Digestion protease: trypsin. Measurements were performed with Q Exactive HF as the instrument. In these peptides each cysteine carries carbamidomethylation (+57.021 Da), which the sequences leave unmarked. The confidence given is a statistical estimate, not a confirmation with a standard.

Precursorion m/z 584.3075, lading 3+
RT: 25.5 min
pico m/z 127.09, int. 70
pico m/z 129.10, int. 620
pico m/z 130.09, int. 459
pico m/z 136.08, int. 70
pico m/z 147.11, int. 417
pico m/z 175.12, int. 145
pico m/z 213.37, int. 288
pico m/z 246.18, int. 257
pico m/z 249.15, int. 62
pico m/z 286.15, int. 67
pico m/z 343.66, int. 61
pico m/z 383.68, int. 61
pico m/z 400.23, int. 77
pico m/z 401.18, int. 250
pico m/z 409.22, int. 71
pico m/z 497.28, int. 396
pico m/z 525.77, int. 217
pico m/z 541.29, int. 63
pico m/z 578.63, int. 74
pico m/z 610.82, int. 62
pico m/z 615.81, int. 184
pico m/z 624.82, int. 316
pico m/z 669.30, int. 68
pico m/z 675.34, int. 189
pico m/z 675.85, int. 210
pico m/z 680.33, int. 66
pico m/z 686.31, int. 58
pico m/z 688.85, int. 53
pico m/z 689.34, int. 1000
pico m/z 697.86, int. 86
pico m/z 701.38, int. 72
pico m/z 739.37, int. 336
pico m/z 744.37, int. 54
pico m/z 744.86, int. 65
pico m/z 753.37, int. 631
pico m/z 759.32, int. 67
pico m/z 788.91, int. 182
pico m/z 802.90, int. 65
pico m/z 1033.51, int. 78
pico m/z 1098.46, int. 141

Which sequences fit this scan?
ERDERPPVAPTEQVK [99%]

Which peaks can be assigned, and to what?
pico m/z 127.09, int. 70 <n/a>
pico m/z 129.10, int. 620 <y1-H2O>
pico m/z 130.09, int. 459 <y1-NH3>
pico m/z 136.08, int. 70 <n/a>
pico m/z 147.11, int. 417 <y1>
pico m/z 175.12, int. 145 <n/a>
pico m/z 213.37, int. 288 <n/a>
pico m/z 246.18, int. 257 <y2>
pico m/z 249.15, int. 62 <n/a>
pico m/z 286.15, int. 67 <b2>
pico m/z 343.66, int. 61 <b5^2>
pico m/z 383.68, int. 61 <b6-NH3^2>
pico m/z 400.23, int. 77 <n/a>
pico m/z 401.18, int. 250 <b3>
pico m/z 409.22, int. 71 <n/a>
pico m/z 497.28, int. 396 <n/a>
pico m/z 525.77, int. 217 <b9^2>
pico m/z 541.29, int. 63 <y14^3>
pico m/z 578.63, int. 74 <precursor-NH3^3>
pico m/z 610.82, int. 62 <n/a>
pico m/z 615.81, int. 184 <b11-H2O^2>
pico m/z 624.82, int. 316 <b11^2>
pico m/z 669.30, int. 68 <b5-NH3>
pico m/z 675.34, int. 189 <n/a>
pico m/z 675.85, int. 210 <n/a>
pico m/z 680.33, int. 66 <b12-H2O^2>
pico m/z 686.31, int. 58 <b5>
pico m/z 688.85, int. 53 <n/a>
pico m/z 689.34, int. 1000 <b12^2>
pico m/z 697.86, int. 86 <n/a>
pico m/z 701.38, int. 72 <y6>
pico m/z 739.37, int. 336 <n/a>
pico m/z 744.37, int. 54 <b13-H2O^2>
pico m/z 744.86, int. 65 <b13-NH3^2>
pico m/z 753.37, int. 631 <b13^2>
pico m/z 759.32, int. 67 <n/a>
pico m/z 788.91, int. 182 <n/a>
pico m/z 802.90, int. 65 <b14^2>
pico m/z 1033.51, int. 78 <b9-NH3>
pico m/z 1098.46, int. 141 <n/a>